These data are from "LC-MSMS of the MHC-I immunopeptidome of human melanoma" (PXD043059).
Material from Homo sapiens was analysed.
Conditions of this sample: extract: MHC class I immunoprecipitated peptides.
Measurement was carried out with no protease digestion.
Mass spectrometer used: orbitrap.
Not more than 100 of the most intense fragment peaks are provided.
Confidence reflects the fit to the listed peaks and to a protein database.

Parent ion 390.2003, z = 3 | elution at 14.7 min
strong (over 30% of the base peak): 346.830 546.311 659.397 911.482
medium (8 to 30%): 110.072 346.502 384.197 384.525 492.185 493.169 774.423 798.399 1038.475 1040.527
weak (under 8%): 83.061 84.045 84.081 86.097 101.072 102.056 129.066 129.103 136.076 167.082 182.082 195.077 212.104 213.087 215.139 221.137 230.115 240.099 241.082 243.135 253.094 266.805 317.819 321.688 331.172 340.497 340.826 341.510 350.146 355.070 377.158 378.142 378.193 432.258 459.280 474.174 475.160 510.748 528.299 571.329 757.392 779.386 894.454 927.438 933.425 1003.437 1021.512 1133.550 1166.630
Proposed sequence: QEHDARGRSI
Confidence: very strong
Calculated mass: 1167.5745 Da; Error: +3.9 ppm; Backbone bonds with an ion: 5 of 9; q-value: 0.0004; Source protein: Tyrosine-protein phosphatase non-receptor type 23 (PTPN23, Q9H3S7); Residues: 1202-1211
Annotation:
- 84.045: E-18 immonium
- 86.097: L/I immonium
- 101.072: a1
- 102.056: E immonium
- 110.072: H immonium
- 230.115: a2
- 240.099: b2-18
- 241.082: b2-17
- 253.094: int HD
- 321.688: y6-17^2+
- 377.158: b3-18
- 378.142: b3-17
- 384.197: parent-18^3+
- 384.525: parent-17^3+
- 432.258: y4
- 492.185: b4-18
- 493.169: b4-17
- 571.329: y5-17
- 659.397: y6
- 757.392: y7-17
- 774.423: y7
- 894.454: y8-17
- 911.482: y8
- 933.425: b8-17
- 1040.527: y9